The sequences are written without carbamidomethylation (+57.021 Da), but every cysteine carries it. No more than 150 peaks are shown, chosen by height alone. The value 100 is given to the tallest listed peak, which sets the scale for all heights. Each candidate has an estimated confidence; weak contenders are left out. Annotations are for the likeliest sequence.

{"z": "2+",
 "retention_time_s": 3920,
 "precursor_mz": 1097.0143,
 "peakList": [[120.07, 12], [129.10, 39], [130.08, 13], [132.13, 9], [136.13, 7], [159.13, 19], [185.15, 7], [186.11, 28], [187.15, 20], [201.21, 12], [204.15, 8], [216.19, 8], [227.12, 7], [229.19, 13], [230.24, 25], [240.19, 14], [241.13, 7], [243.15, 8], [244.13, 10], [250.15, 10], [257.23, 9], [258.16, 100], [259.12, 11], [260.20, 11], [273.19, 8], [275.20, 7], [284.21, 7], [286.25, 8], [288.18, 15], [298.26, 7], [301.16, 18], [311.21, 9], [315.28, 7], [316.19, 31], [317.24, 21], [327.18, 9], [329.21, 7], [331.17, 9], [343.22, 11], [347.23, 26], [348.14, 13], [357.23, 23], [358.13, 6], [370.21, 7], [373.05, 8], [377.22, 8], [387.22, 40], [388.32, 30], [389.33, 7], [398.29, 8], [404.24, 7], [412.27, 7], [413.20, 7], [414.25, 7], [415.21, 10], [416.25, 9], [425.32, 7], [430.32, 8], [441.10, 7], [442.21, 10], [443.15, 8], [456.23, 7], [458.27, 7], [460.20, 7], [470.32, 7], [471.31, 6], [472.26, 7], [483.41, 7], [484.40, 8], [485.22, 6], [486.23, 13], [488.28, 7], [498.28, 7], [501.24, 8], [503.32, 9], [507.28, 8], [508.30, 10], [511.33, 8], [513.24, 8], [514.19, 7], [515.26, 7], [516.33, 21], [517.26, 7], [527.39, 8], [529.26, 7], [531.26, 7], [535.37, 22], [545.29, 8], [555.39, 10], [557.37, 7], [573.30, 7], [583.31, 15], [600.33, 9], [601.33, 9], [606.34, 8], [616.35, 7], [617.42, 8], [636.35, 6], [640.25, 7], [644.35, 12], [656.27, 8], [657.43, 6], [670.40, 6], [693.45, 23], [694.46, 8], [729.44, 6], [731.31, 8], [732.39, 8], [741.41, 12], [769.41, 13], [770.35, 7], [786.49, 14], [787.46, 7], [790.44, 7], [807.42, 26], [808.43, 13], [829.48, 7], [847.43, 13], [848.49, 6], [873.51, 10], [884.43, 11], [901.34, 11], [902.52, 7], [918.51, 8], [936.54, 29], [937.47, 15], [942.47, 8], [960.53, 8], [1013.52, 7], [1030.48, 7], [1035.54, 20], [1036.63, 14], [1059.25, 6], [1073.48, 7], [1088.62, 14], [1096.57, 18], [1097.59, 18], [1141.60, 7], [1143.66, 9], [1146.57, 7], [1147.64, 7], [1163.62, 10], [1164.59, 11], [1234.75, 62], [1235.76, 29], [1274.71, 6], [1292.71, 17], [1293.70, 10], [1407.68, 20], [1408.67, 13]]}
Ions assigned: y1 (132.13) | y2 (260.20) | y3 (317.24) | y4 (388.32) | y5 (535.37) | y6 (636.35) | y7 (693.45) | y8 (807.42) | y9 (936.54) | y10 (1035.54) | y11 (1163.62) | y12 (1292.71) | y13 (1407.68) | b2 (258.16) | b3 (357.23) | b4 (486.23) | b5 (600.33) | b6 (786.49) | b7 (901.34) | b8 (1030.48) | y4-H2O (370.21) | y8-NH3 (790.44) | y9-H2O (918.51) | y11-NH3 (1146.57) | y12-H2O (1274.71) | b2-H2O (240.19) | b5-NH3 (583.31) | b6-NH3 (769.41) | b7-NH3 (884.43) | b8-NH3 (1013.52) | b9-NH3 (1141.60) | a2 (230.24) | a3 (329.21) | a4 (458.27) | a7 (873.51) | F immonium (120.07) | W immonium (159.13) | b3 M+1 (358.13) | y4 M+1 (389.33) | y7 M+1 (694.46) | b6-NH3 M+1 (770.35) | b6 M+1 (787.46) | y8 M+1 (808.43) | b7 M+1 (902.52) | y9 M+1 (937.47) | y10 M+1 (1036.63) | y12 M+1 (1293.70) | y13 M+1 (1408.67)
Peptide call: AWVENWDEQVENGTFAGKI
Estimated confidence: 99%
PTMs: none
Chemical formula: C99H141N25O32
Theoretical neutral mass: 2192.0174 Da
Mass error: -1.5 ppm
Share of listed intensity explained: 39%
Backbone bonds with an ion: 17 of 18
From protein: Cytochrome c oxidase subunit (A0A913Y9A2)
Protein positions: 62-80
Order not shown by the fragments: A1-W2

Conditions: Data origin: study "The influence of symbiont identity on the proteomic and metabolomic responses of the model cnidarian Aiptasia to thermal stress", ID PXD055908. Species of origin: Exaiptasia diaphana. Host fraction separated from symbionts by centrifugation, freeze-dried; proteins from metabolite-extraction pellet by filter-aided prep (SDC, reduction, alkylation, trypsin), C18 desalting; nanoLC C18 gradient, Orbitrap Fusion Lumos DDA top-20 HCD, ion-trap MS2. Sample conditions: material: host tissue fraction (symbionts removed). Digestion was done with trypsin. Instrument: Orbitrap Fusion Lumos (fragmentation by HCD). The fragment scans are low resolution (about ±0.5 m/z).